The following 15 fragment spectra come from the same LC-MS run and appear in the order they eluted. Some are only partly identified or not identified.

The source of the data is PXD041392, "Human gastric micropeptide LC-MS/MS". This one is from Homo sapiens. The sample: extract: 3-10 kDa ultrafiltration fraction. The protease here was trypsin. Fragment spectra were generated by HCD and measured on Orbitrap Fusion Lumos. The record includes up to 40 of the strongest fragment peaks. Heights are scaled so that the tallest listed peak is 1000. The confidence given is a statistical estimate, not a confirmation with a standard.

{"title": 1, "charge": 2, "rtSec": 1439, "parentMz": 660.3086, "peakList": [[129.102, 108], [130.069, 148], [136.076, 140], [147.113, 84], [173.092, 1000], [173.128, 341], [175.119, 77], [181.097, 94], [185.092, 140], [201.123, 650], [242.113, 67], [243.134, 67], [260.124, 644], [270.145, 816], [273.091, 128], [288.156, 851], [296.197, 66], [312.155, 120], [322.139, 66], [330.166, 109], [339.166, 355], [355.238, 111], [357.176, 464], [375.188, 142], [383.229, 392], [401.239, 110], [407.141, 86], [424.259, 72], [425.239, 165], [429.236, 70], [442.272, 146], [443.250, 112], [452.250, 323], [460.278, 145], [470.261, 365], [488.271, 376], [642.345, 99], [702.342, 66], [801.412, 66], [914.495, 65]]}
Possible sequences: no confident match
Precursor neutral mass: 1318.603 Da

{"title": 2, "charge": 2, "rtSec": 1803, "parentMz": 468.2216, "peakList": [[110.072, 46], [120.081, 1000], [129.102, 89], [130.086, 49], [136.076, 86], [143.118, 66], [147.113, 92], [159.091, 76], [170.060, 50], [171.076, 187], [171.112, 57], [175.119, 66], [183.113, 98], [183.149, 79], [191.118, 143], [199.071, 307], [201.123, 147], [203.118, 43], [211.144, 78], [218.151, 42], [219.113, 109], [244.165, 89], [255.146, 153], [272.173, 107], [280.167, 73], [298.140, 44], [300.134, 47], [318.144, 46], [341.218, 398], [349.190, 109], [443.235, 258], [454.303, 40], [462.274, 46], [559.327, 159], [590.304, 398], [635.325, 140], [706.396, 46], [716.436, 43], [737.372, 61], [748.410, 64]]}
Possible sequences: {"[+26.0157]-DGFFGNPR": "highly likely, 85%"}
Theoretical neutral mass: 934.4297 Da | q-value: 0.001 | Precursor neutral mass: 934.429 Da
Identified fragments: 120.08: imm(F) | 171.08: a2 | 175.12: y1 | 199.07: b2 | 255.15: y2-NH3 | 272.17: y2 | 318.14: a3 | 443.24: y4 | 590.30: y5 | 737.37: y6

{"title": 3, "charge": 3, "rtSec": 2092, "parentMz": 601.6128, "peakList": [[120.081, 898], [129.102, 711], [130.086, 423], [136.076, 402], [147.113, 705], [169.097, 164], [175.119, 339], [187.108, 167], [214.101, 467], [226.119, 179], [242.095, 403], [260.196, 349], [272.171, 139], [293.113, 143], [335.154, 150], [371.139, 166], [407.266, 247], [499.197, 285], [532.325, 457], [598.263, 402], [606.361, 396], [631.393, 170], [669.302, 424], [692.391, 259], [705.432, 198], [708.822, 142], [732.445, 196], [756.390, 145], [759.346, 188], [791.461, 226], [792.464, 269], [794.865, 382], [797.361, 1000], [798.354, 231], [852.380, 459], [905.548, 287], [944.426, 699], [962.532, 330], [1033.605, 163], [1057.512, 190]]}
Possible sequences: {"VDATEESDLAQQYGVR plus a sodium ion in place of a proton (+21.982 Da), site not determined": "about even, 40%"}
Precursor neutral mass: 1801.817 Da
Identified fragments: 136.08: imm(Y) | 175.12: y1 | 187.11: a2 | 708.82: y12(2+) | 759.35: y13(2+) | 794.87: y14(2+) | 852.38: y15(2+)

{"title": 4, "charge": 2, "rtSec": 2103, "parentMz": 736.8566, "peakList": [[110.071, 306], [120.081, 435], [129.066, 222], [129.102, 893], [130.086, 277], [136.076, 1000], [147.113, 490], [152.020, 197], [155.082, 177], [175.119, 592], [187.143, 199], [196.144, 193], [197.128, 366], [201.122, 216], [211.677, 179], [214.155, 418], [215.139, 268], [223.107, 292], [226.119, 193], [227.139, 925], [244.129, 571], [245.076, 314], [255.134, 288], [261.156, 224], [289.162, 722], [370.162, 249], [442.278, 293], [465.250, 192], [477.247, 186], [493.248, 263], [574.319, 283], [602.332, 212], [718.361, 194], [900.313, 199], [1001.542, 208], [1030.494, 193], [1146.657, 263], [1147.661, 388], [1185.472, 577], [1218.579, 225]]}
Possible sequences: {"[+26.0157]-EVDEQMLNVQNK": "about even, 40%"}
Precursor neutral mass: 1471.699 Da
Identified fragments: 129.10: y1-H2O | 130.09: y1-NH3 | 147.11: y1 | 227.14: a2 | 244.13: y2-NH3 | 255.13: b2 | 261.16: y2 | 370.16: b3 | 602.33: y5 | 1218.58: y10

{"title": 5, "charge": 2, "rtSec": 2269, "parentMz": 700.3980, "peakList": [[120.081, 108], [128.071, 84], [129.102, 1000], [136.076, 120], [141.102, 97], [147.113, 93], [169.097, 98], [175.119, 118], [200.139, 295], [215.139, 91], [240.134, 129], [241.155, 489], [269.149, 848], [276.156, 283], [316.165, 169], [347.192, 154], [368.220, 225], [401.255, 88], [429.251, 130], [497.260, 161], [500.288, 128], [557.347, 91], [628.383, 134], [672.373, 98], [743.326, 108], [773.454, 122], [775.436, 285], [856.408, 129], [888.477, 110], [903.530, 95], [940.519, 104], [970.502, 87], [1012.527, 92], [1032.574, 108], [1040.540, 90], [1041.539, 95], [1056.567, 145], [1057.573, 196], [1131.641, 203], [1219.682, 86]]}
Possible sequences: {"[+26.0157]-IEVEKPFAIAKE": "highly likely, 85%"}
Theoretical neutral mass: 1398.7759 Da | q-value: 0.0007 | Precursor neutral mass: 1398.781 Da
Identified fragments: 120.08: imm(F) | 200.14: int AK | 241.16: a2 | 269.15: b2 | 276.16: y2 | 316.17: int PFA | 347.19: y3 | 368.22: b3 | 429.25: int PFAI | 497.26: b4 | 500.29: int PFAIA | 628.38: int PFAIAK | 775.44: y7 | 903.53: y8 | 940.52: b8 | 1032.57: y9 | 1131.64: y10

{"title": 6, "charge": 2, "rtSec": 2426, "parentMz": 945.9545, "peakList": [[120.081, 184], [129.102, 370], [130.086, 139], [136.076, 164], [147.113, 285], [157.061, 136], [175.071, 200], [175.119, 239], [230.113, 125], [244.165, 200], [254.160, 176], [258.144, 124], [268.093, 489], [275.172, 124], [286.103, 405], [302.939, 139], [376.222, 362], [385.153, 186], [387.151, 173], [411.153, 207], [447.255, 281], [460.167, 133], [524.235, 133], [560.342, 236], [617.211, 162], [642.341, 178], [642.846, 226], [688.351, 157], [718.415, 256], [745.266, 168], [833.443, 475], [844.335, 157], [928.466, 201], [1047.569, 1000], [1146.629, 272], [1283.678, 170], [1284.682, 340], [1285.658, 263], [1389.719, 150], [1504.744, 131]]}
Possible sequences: {"[+42.0106]-DQTDDQVTIDSALATQK": "highly likely, 85%"}
Theoretical neutral mass: 1889.8854 Da | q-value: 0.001 | Precursor neutral mass: 1889.894 Da
Identified fragments: 129.10: y1-H2O | 130.09: y1-NH3 | 147.11: y1 | 230.11: int QT | 258.14: y2-NH3 | 268.09: b2-H2O | 275.17: y2 | 286.10: b2 | 376.22: y3 | 387.15: b3 | 447.26: y4 | 460.17: int QTDD | 560.34: y5 | 617.21: b5 | 718.42: y7 | 745.27: b6 | 833.44: y8 | 844.34: b7 | 1047.57: y10 | 1146.63: y11 | 1389.72: y13 | 1504.74: y14

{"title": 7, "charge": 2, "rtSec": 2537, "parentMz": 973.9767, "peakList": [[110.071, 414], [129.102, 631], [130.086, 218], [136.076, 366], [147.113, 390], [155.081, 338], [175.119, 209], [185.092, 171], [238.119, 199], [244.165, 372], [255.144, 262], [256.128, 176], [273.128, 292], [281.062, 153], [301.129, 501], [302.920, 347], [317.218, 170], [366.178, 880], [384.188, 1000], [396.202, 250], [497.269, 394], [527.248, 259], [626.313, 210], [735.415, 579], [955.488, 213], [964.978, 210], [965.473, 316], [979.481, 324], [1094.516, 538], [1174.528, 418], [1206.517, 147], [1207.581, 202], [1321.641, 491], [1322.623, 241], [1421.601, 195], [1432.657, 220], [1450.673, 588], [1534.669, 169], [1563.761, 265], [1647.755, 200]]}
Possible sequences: {"[+26.0157]-AGTQIENIDEDFRDGLK": "highly likely, 90%"}
Theoretical neutral mass: 1945.9381 Da | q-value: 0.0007 | Precursor neutral mass: 1945.939 Da
Identified fragments: 129.10: y1-H2O | 130.09: y1-NH3 | 147.11: y1 | 155.08: b2 | 238.12: b3-H2O | 256.13: b3 | 317.22: y3 | 366.18: b4-H2O | 384.19: b4 | 497.27: b5 | 626.31: b6 | 735.42: y6 | 964.98: precursor-H2O(2+) | 965.47: precursor-NH3(2+) | 979.48: y8 | 1094.52: y9 | 1207.58: y10 | 1321.64: y11 | 1432.66: y12-H2O | 1450.67: y12 | 1563.76: y13

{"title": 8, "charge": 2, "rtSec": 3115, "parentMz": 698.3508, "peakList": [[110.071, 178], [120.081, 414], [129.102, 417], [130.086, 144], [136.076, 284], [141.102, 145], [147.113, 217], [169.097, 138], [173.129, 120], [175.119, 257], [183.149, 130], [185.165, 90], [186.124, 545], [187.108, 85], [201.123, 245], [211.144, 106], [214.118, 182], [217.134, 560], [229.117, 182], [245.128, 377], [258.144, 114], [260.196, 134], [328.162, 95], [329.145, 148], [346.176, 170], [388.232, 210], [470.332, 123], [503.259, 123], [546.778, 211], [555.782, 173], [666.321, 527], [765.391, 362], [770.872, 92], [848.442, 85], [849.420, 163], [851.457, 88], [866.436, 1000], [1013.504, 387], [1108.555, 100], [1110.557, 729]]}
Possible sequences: {"N[+0.9840]GIPFTVYDNVR": "highly likely, 95%"}
Theoretical neutral mass: 1394.6830 Da | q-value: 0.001 | Precursor neutral mass: 1394.687 Da
Identified fragments: 120.08: imm(F) | 136.08: imm(Y) | 173.13: int TV-CO | 175.12: y1 | 183.15: int IP-CO | 186.12: int NV-CO | 201.12: int TV | 211.14: int IP | 214.12: int NV | 217.13: int PF-CO | 245.13: int PF | 258.14: a3 | 329.15: int DNV | 346.18: int PFT | 388.23: y3 | 503.26: y4 | 546.78: y9-H2O(2+) | 555.78: y9(2+) | 666.32: y5 | 765.39: y6 | 866.44: y7 | 1013.50: y8 | 1110.56: y9

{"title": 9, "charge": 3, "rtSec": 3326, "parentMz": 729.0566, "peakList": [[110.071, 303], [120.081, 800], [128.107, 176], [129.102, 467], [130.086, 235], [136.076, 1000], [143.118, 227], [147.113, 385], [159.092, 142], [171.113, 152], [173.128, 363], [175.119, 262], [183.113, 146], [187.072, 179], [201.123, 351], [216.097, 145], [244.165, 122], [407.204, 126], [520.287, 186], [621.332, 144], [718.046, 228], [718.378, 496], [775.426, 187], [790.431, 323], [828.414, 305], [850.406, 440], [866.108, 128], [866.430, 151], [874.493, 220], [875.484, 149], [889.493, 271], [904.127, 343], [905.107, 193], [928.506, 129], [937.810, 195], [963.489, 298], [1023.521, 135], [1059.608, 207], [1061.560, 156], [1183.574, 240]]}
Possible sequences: {"[+26.0157]-VGSHITGGDIYGIVSENSLIK": "highly likely, 85%"}
Theoretical neutral mass: 2184.1426 Da | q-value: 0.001 | Precursor neutral mass: 2184.148 Da
Identified fragments: 110.07: imm(H) | 129.10: y1-H2O | 130.09: y1-NH3 | 136.08: imm(Y) | 143.12: int GI-CO | 147.11: y1 | 171.11: int GI | 173.13: int SL-CO | 183.11: b2 | 201.12: int SL | 216.10: int TGG | 407.20: b4 | 520.29: b5 | 621.33: b6 | 790.43: y7 | 850.41: b9 | 889.49: y8 | 963.49: b10 | 1059.61: y10 | 1183.57: b12

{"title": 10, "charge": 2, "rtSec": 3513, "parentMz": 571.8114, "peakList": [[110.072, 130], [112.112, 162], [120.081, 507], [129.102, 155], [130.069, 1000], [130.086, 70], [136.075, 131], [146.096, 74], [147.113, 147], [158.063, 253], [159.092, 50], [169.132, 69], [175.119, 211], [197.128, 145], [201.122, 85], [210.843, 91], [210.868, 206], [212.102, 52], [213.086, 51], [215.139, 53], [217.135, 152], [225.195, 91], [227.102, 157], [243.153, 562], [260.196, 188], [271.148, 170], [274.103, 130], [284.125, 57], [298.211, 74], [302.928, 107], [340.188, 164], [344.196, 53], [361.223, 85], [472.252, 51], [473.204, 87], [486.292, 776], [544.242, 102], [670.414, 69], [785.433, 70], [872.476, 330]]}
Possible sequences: {"[+26.0157]-MISDAIPELK": "highly likely, 90%"}
Theoretical neutral mass: 1141.6053 Da | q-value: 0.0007 | Precursor neutral mass: 1141.608 Da
Identified fragments: 129.10: y1-H2O | 130.07: a1 | 130.09: y1-NH3 | 147.11: y1 | 158.06: b1 | 201.12: int IS | 227.10: int PE | 243.15: a2 | 260.20: y2 | 271.15: b2 | 274.10: int SDA | 340.19: int IPE | 473.20: b4 | 486.29: y4 | 544.24: b5 | 670.41: y6 | 785.43: y7 | 872.48: y8

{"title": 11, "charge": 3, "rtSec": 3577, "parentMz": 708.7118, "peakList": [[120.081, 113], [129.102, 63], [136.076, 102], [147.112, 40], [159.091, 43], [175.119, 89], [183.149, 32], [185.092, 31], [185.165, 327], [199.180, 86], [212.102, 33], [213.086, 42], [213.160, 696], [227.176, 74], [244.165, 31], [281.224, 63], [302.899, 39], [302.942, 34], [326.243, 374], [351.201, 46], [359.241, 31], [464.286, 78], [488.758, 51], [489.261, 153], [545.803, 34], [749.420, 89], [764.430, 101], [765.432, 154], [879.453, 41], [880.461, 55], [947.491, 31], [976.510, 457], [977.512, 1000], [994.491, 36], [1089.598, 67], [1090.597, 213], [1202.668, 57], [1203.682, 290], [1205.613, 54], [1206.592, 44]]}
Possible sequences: {"[+26.0157]-PGGLLLGDVAPNFEANTTVGR": "less likely, 25%"}
Precursor neutral mass: 2123.114 Da
Identified fragments: 120.08: imm(F) | 175.12: y1 | 351.20: b4 | 464.29: b5 | 749.42: b8 | 994.49: y9 | 1205.61: y11

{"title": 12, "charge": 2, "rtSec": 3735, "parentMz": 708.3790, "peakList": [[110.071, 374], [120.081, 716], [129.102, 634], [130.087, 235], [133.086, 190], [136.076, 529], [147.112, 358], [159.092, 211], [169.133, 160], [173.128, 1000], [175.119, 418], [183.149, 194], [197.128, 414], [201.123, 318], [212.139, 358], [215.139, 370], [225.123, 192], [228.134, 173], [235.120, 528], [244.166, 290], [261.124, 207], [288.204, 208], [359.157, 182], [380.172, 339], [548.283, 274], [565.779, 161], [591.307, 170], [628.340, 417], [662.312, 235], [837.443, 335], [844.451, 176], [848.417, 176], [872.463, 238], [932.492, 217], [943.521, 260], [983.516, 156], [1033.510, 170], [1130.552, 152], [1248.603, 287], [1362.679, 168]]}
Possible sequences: {"[+42.0106]-SIQLDGLVWGASK": "less likely, 35%"}
Precursor neutral mass: 1414.743 Da
Identified fragments: 129.10: y1-H2O | 130.09: y1-NH3 | 147.11: y1 | 159.09: imm(W) | 215.14: a2 | 225.12: b2-H2O | 548.28: y5 | 932.49: y9

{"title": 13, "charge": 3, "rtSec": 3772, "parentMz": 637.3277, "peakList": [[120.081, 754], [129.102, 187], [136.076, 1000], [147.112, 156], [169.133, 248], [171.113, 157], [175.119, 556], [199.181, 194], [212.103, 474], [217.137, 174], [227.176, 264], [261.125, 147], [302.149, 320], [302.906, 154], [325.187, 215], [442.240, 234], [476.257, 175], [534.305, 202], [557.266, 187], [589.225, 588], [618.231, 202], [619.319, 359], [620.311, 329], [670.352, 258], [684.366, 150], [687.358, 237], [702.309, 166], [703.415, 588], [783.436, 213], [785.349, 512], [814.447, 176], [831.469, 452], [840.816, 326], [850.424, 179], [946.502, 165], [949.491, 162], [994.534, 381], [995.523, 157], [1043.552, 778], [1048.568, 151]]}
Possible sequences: {"[+26.0157]-FQDGDLTLYQSNTILR": "about even, 40%"}
Precursor neutral mass: 1908.961 Da
Identified fragments: 120.08: imm(F) | 136.08: imm(Y) | 175.12: y1 | 199.18: int IL-CO | 227.18: int IL | 302.15: b2 | 589.23: b5 | 702.31: b6 | 703.42: y6 | 785.35: b7-H2O | 814.45: y7-NH3 | 831.47: y7 | 994.53: y8

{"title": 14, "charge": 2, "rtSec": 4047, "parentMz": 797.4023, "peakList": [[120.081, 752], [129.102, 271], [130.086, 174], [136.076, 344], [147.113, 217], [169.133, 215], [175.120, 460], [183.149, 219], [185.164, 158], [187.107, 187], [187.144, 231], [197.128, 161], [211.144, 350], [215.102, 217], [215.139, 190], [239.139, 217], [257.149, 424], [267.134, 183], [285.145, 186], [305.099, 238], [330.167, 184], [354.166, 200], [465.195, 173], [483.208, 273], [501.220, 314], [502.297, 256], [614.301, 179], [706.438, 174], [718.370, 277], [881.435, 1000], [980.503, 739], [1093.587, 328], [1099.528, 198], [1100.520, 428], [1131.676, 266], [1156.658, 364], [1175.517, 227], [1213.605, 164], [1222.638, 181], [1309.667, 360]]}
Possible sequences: {"[+42.0106]-ELSELVYTDVLDR": "more likely than not, 70%"}
Precursor neutral mass: 1592.790 Da
Identified fragments: 136.08: imm(Y) | 175.12: y1 | 187.11: int DV-CO | 215.10: int DV | 257.15: a2 | 267.13: b2-H2O | 285.15: b2 | 330.17: int LSE | 354.17: b3-H2O | 483.21: b4-H2O | 501.22: b4 | 502.30: y4 | 614.30: b5 | 718.37: y6 | 881.44: y7 | 980.50: y8 | 1093.59: y9 | 1222.64: y10 | 1309.67: y11

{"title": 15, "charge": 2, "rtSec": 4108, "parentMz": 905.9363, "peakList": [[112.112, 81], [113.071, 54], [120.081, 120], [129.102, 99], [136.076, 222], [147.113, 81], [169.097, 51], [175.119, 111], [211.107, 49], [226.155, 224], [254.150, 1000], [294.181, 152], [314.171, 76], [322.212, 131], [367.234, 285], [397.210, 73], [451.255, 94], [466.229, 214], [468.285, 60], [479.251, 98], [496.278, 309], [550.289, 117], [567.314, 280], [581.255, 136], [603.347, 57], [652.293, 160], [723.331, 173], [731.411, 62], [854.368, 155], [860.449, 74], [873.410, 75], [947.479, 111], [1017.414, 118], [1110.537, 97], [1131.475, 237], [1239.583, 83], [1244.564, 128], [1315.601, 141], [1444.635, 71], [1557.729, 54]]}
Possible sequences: {"[+26.0157]-LNLEAINYMAADGDFK": "more likely than not, 80%"}
Precursor neutral mass: 1809.858 Da
Identified fragments: 112.11: a1 | 120.08: imm(F) | 129.10: y1-H2O | 136.08: imm(Y) | 147.11: y1 | 226.16: a2 | 254.15: b2 | 294.18: y2 | 314.17: int LEA | 367.23: b3 | 466.23: y4 | 479.25: b4-NH3 | 496.28: b4 | 550.29: b5-NH3 | 567.31: b5 | 581.26: y5 | 652.29: y6 | 723.33: y7 | 854.37: y8 | 1131.48: y10 | 1244.56: y11 | 1315.60: y12 | 1444.64: y13 | 1557.73: y14